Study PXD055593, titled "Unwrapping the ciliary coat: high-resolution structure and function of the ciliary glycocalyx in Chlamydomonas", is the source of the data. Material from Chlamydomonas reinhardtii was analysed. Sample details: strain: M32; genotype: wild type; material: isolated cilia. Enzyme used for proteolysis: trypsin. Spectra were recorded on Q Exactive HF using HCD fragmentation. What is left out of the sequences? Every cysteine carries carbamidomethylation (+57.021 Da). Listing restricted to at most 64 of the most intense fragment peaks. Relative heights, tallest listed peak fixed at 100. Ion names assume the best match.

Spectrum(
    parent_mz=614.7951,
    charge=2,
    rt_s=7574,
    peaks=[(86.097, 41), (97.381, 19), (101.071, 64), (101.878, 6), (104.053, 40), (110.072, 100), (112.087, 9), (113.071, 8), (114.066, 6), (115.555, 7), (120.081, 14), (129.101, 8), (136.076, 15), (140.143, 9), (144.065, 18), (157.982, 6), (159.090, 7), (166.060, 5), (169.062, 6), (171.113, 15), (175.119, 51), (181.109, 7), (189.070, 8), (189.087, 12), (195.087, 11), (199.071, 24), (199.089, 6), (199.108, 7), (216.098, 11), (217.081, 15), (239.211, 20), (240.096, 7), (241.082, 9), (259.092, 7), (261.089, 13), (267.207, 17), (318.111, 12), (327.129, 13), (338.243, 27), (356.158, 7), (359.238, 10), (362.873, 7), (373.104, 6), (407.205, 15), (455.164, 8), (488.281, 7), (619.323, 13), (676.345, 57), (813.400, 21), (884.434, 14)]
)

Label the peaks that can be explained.
y1+: 175.119
y3+: 359.238
y4+: 488.281
y5+: 619.323
y6+: 676.345
y7+: 813.400
y7++: 407.205
y8+: 884.434
b2+: 217.081
b2-H2O+: 199.071
b3-H2O+: 327.129
a2+: 189.087
GM internal: 189.070
HG internal: 195.087
ME internal: 261.089
GME internal: 318.111
Imm-L/I: 86.097
Imm-Q: 101.071
Imm-M: 104.053
Imm-H: 110.072
Imm-R-NH3: 112.087

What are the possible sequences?
DTQAHGMELAR
Confidence in the match: 99%
Alternative assignments: none

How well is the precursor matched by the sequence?
By calculation the m/z is 614.7906, which means an error of +7.3 ppm.

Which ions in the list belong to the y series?
y1, y3, y4, y5, y6, y7 and y8.

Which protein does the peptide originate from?
Dynein alpha chain, flagellar outer arm (ODA11, Q39610), residues 965 to 975; number of other genes with the same peptide: 1.

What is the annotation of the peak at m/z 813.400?
The ion at m/z 813.400 is y7+, corresponding to the last 7 residues (HGMELAR), charge 1+.